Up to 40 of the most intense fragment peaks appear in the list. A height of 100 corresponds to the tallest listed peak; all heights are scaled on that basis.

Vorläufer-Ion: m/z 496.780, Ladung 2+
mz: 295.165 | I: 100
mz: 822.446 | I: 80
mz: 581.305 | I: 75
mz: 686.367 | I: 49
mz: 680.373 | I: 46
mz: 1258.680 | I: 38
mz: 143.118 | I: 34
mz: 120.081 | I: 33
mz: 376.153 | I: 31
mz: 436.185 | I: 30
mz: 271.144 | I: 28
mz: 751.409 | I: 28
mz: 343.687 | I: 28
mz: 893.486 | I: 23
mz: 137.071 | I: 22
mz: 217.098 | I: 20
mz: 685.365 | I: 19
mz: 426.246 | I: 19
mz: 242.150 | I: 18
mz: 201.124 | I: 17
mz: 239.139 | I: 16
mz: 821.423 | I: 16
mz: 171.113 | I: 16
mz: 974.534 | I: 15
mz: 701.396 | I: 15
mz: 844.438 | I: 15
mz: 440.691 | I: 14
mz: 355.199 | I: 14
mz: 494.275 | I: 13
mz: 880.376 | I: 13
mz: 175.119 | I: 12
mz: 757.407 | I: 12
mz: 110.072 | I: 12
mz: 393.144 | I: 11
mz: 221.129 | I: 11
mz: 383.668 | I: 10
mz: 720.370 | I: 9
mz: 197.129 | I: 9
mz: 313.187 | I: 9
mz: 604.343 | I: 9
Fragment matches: y1 at 175.119 | y4 at 494.275 | y5 at 581.305 | y6 at 680.373 | y7 at 751.409 | y8 at 822.446 | y9 at 893.486 | b2 at 171.113 | b3 at 242.150 | b4 at 313.187 | a2 at 143.118
Candidate peptides:
1. VAAAVSGVYR, probability 99%
PTMs: none
Explained intensity: 36%
Taxon: Homo sapiens
Observed mass: 991.545 Da
Order not fixed by the main ion series: G7-Y9

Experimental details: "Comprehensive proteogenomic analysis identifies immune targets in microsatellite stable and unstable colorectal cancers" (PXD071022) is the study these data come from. Sample source (organism): Homo sapiens. Protease treatment was omitted before the peptides were measured. The spectra were recorded on Orbitrap Ascend.